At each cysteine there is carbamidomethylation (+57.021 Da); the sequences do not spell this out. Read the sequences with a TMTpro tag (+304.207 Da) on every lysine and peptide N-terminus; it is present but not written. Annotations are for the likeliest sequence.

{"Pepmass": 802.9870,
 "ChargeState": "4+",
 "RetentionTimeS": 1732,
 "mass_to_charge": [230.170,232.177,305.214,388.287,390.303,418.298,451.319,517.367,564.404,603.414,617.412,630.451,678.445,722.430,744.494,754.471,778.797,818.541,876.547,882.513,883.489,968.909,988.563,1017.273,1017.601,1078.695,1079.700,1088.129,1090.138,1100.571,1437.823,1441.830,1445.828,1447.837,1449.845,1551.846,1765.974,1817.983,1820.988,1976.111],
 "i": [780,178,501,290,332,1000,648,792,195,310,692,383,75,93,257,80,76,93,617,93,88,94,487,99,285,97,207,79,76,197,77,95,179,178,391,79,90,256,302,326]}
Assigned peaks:
451.319 → y(1) +K
564.404 → y(2) +I
678.445 → y(3) +N
876.547 → y(5) +PT
1551.846 → y(10)
1765.974 → y(12) +TI
883.489 → y(12)++
1976.111 → y(14) +PI
988.563 → y(14)++
418.298 → b(1) +L
517.367 → b(2) +V
630.451 → b(3) +I
744.494 → b(4) +N
617.412 → b(6)++ +GK
882.513 → b(18)+++
390.303 → a(1)
305.214 → intact tag
Putative peptide: LVINGKPITIFQERDPTNIK
Estimated confidence: high
Explained intensity: 60%; Cleavages seen: 11 of 19; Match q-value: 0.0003; Residues whose order the peaks leave open: G5-K6, P7-I8, T9-I10, F11-D15, P16-T17

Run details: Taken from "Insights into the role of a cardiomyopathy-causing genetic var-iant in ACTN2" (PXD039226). Organism(s): Mus musculus. Conditions of this sample: strain: C57BL/6J; material: embryonic heart ventricle; time: embryonic day 15.5; multiplexed genotypes: wild type and homozygous Actn2 p.Met228Thr (6 each). The digest was prepared with trypsin. MS instrument: Q Exactive HF.